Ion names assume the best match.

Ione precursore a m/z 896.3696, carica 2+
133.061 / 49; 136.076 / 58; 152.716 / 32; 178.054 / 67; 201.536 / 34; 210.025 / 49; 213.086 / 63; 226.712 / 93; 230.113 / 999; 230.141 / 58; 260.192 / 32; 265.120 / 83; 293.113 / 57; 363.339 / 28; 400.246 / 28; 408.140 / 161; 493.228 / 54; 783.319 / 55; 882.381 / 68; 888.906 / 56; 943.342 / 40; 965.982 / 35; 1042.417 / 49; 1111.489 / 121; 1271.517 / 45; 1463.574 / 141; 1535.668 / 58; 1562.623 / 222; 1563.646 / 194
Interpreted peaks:
133.061 → y1 +N
230.113 → y2 +P
1111.489 → y10
1271.517 → y11 +C[Carbamidomethyl]
293.113 → b2 +YE
408.140 → b3 +D
1562.623 → b13
213.086 → y2-NH3
265.120 → a2
136.076 → imm Y
Possible sequences: {"YEDIC[Carbamidomethyl]PSTHNMDVPN": 0.99}
Explained intensity: 61%; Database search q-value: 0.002; Precursor neutral mass: 1790.725 Da; Stretches of unproven order: Y1-E2, P6-V13

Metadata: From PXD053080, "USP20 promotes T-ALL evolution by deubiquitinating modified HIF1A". Species of origin: Homo sapiens. Sample conditions: material: cell lysate immunoprecipitate; genotype: USP20-Flag overexpression; treatment: anti-Flag (USP20-Flag) pull-down. Cleaved with trypsin. The mass spectrometer used for acquisition was Orbitrap Exploris 480. Processing: isotope clusters collapsed and converted to charge 1; other peaks left as measured.